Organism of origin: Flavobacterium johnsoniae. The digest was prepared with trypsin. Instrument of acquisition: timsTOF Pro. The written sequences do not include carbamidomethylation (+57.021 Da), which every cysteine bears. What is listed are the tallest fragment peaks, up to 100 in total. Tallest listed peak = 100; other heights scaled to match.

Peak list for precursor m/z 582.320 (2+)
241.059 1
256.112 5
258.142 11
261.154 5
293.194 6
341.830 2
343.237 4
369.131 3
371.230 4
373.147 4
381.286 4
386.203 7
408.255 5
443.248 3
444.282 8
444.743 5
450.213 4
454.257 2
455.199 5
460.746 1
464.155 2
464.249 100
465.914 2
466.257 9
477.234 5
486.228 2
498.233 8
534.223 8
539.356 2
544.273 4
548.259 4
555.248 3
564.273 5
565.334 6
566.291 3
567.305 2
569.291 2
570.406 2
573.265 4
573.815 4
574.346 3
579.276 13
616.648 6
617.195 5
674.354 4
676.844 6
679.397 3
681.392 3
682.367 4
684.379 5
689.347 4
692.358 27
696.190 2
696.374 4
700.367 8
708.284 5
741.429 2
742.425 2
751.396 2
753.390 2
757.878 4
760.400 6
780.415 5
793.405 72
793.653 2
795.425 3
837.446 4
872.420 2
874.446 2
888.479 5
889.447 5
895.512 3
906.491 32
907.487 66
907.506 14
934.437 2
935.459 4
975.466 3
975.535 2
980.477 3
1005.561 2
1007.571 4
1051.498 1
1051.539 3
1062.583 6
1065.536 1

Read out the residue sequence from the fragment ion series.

Converting the precursor at m/z 582.320 (2+) to neutral mass gives 1162.625 Da.

Take water plus a proton (19.018) as the start and read the y series from the C-terminus:
y 464.249: +445.231 = a gap of unknown composition
y 579.276: +115.027 = D
y 692.358: +113.082 = L/I
y 793.405: +101.047 = T
y 906.491: +113.086 = L/I
y 1005.561: +99.070 = V
y 1062.583: +57.022 = G
Last y ion to whole peptide (MH+): 101.05 = T

b series (read from the N-terminus; start 1.007, a proton):
b 258.142: +257.135 = a gap that could be A + W, or E + K, or R + T
b 371.230: +113.088 = L/I

Partial sequence: TGVLTLD[gap 445.231]. L stands for leucine or isoleucine, which have the same mass.

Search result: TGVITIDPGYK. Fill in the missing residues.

The gap of 445.231 is PGYK, calculated 445.233.
The whole peptide comes to 1162.623 Da, against 1162.625 measured.

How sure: 99%
Peak annotations: y4 464.249 | y5 +D 579.276 | y6 +I 692.358 | y7 +T 793.405 | y8 +I 906.491 | y9 +V 1005.561 | y10 +G 1062.583 | b3 +TGV 258.142 | b4 +I 371.230 | y6-18 674.354 | y8-18 888.479 | y8-18^2 444.743 | b7-18 682.367 | int ITID 443.248